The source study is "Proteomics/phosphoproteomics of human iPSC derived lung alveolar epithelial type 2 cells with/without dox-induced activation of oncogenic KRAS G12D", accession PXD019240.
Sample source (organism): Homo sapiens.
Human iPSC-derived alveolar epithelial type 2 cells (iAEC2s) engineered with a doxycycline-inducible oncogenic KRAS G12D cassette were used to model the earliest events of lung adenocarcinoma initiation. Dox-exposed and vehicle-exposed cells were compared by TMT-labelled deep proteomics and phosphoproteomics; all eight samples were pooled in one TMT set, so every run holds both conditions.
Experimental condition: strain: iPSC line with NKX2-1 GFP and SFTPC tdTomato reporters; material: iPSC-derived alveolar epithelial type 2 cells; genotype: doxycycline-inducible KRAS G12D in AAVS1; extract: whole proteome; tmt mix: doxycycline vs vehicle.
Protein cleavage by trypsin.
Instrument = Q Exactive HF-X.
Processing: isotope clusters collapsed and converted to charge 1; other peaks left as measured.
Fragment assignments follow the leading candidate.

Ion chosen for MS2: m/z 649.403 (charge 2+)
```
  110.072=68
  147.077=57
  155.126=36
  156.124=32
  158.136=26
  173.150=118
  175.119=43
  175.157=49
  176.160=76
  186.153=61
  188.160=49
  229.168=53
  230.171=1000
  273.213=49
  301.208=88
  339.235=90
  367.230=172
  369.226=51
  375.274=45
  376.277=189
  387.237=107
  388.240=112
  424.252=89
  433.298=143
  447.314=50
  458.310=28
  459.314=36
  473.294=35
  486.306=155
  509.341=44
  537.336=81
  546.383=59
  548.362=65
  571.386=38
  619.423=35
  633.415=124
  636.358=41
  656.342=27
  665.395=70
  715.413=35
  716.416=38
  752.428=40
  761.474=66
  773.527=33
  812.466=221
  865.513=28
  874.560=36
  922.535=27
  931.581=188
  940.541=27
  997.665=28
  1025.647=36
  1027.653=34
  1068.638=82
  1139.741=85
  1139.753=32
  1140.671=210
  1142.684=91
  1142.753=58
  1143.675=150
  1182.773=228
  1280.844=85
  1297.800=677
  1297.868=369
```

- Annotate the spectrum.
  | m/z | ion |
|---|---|
| 376.277 | y1 +K[TMT6plex] |
| 433.298 | y2 +G |
| 546.383 | y3 +L |
| 633.415 | y4 +S |
| 761.474 | y5 +Q |
| 874.560 | y6 +L |
| 931.581 | y7 +G |
| 367.230 | b1 +[TMT6plex]-H |
| 424.252 | b2 +G |
| 537.336 | b3 +L |
| 665.395 | b4 +Q |
| 752.428 | b5 +S |
| 865.513 | b6 +L |
| 922.535 | b7 +G |
| 339.235 | a1 |
| 509.341 | a3 |
| 1297.800 | parent |
| 110.072 | H immonium |
| 230.171 | whole tag |

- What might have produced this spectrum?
  [TMT6plex]-HGLQSLGK[TMT6plex] (confidence 99%)